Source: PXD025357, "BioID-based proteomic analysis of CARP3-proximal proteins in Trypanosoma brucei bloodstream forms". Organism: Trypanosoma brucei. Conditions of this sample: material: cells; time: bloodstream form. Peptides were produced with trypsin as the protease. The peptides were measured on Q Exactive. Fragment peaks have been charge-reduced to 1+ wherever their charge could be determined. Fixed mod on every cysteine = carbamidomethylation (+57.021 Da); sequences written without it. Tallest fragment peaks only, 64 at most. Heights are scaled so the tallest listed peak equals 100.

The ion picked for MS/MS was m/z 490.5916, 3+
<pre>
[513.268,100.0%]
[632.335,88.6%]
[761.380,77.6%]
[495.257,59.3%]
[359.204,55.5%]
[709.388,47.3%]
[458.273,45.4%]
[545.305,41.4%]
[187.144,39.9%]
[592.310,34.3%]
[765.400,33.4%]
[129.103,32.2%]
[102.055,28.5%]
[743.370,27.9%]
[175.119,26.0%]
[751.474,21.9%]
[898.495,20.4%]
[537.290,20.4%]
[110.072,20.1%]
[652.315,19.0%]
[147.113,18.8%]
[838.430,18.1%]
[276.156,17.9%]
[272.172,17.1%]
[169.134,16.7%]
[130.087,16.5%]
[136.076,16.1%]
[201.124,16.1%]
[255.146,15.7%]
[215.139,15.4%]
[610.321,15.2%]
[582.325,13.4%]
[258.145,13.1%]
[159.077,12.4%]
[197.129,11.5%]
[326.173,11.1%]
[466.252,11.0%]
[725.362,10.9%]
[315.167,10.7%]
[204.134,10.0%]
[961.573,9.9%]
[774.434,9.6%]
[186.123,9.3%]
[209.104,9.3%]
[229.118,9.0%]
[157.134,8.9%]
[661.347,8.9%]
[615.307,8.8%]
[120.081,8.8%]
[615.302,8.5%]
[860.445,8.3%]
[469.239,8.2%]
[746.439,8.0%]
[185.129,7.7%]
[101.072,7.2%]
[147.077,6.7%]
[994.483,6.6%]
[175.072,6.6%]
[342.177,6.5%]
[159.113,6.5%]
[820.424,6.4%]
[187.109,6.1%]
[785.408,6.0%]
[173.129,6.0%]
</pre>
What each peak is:
175.119: y1
272.172: y2
359.204: y3
458.273: y4
545.305: y5
632.335: y6
761.380: y7
860.445: y8
186.123: b2
315.167: b3
513.268: b5
610.321: b6
709.388: b7
838.430: b8
255.146: y2-NH3
342.177: y3-NH3
615.307: y6-NH3
743.370: y7-H2O
495.257: b5-H2O
592.310: b6-H2O
820.424: b8-H2O
994.483: b10-H2O
582.325: a6
147.077: internal-SS-CO
159.113: internal-SV-CO
169.134: internal-PV-CO
175.072: internal-SS
187.109: internal-SV
197.129: internal-PV
201.124: internal-VE-CO
229.118: internal-VE
326.173: internal-PVE
102.055: immonium E
Leading candidate: KGEPTPVESSVSPR - 0.99
Mods: none
Precursor error: +0.5 ppm
Intensity explained: 65%
Protein: CHAT domain-containing protein (Tb10.70.5860, Q38C46)
Position in protein: 198-211
Organism: Trypanosoma brucei
Measured neutral mass: 1468.753 Da
Order taken from the database: K1-G2, P4-T5